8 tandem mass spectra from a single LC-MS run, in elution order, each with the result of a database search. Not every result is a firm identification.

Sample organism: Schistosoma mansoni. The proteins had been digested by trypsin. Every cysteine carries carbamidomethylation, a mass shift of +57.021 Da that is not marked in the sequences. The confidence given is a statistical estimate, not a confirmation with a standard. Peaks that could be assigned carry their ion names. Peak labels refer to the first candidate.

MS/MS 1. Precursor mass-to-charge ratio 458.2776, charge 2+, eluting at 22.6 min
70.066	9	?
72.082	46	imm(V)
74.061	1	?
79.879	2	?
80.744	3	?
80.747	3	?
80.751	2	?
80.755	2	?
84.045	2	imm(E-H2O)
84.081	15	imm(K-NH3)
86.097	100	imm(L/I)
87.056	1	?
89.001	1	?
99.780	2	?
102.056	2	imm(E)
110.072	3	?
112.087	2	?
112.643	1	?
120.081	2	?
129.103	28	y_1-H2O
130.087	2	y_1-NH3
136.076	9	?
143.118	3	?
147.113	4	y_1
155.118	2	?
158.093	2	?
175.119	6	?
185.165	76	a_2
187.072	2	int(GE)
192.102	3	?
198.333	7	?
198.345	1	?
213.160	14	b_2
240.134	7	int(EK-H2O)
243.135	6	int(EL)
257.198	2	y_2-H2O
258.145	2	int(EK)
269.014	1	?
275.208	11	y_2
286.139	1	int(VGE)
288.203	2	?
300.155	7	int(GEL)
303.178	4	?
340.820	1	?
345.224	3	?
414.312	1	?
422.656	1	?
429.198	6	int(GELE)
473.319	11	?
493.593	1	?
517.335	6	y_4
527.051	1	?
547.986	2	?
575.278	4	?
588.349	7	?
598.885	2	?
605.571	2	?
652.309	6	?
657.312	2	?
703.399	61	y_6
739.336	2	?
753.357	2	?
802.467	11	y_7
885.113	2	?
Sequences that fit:
#1 LVGELEKK - 0.65
#2 none of these - 0.35

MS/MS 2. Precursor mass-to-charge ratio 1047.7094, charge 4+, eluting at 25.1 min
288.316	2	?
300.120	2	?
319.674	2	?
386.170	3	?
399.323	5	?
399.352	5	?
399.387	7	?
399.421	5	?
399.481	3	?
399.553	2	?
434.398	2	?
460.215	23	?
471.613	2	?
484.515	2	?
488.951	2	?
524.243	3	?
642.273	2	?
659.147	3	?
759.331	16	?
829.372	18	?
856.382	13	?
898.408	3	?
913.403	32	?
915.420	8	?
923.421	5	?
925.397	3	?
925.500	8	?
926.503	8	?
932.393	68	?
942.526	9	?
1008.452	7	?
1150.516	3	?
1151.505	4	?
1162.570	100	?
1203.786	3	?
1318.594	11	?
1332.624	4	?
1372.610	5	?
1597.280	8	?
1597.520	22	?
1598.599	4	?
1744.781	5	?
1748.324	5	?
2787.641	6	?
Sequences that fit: no peptide assigned

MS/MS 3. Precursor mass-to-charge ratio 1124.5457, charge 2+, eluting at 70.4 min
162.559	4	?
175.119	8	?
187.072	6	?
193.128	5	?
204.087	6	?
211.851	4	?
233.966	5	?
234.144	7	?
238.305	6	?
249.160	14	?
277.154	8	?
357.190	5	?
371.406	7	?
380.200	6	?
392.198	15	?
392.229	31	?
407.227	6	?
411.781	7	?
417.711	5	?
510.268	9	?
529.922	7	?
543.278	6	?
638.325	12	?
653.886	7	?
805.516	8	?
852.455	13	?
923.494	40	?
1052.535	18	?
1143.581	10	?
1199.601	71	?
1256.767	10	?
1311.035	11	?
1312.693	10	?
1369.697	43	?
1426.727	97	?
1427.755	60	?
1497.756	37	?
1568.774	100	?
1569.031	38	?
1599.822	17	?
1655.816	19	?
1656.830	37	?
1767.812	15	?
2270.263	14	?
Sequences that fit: unidentified

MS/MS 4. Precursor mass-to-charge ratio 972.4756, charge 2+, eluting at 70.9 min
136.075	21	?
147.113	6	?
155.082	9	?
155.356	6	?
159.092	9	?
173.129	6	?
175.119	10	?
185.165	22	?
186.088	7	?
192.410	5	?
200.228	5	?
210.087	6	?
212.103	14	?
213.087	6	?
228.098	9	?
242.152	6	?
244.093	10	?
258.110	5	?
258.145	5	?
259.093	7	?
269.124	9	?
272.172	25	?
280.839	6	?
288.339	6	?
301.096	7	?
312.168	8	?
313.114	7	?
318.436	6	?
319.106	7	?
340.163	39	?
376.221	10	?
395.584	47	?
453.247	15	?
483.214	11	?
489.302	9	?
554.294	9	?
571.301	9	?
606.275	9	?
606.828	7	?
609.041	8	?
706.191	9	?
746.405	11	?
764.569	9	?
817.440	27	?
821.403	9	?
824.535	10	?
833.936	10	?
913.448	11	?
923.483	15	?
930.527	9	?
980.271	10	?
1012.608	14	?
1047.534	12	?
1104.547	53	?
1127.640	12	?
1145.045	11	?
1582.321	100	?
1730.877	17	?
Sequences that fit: no reliable match
Several fragments fit a peptide of similar m/z: LVPGGGAIEM[Oxidation]ALAQELTQK, 2+, precursor 971.52. Ions: 147.113 y_1; 376.221 y_3; 489.302 y_4; 746.405 y_6; 817.440 y_7; 930.527 y_8

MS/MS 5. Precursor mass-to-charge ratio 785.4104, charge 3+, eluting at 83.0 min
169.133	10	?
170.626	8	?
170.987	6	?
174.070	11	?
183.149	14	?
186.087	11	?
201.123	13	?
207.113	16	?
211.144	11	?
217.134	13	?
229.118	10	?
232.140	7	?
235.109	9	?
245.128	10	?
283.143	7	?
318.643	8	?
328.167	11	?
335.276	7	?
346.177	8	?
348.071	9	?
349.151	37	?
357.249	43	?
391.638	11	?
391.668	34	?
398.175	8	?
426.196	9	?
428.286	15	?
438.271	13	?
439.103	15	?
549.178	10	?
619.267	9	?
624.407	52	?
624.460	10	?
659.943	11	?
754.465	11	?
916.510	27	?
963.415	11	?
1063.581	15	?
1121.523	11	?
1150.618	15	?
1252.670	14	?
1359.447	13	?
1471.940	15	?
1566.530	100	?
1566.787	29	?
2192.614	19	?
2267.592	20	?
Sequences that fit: unknown
Several fragments fit a peptide of similar m/z: NAYVDLALPFTSFYEPVAPIK, 3+, precursor 785.75. Ions: 186.087 b_2; 349.151 b_3; 357.249 y_3; 428.286 y_4; 624.407 y_6; 916.510 y_8; 1063.581 y_9; 1150.618 y_10

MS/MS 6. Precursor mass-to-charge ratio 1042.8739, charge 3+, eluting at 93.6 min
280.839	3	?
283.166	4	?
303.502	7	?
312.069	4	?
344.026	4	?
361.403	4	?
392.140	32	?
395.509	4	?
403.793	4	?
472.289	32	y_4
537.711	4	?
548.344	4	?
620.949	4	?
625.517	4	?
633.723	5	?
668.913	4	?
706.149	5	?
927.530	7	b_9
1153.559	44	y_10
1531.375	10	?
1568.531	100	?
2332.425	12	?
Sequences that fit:
#1 SRTDLLAGLDEFLSAATVLPPGEWDPSIR - 0.60
#2 none of these - 0.40

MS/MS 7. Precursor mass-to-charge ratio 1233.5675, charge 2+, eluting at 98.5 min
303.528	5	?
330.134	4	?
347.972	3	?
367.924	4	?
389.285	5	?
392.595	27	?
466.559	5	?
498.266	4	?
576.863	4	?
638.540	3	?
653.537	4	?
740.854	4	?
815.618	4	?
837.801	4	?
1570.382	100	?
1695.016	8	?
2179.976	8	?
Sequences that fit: no reliable match

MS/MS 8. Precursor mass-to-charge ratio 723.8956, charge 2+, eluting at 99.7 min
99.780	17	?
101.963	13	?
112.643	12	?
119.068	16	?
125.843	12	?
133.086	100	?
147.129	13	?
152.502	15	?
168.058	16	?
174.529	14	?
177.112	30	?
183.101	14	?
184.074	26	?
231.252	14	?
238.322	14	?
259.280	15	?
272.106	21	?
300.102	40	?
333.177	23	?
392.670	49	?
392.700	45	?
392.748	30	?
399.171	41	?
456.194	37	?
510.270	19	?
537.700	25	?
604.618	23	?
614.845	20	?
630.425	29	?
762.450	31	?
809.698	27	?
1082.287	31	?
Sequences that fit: unidentified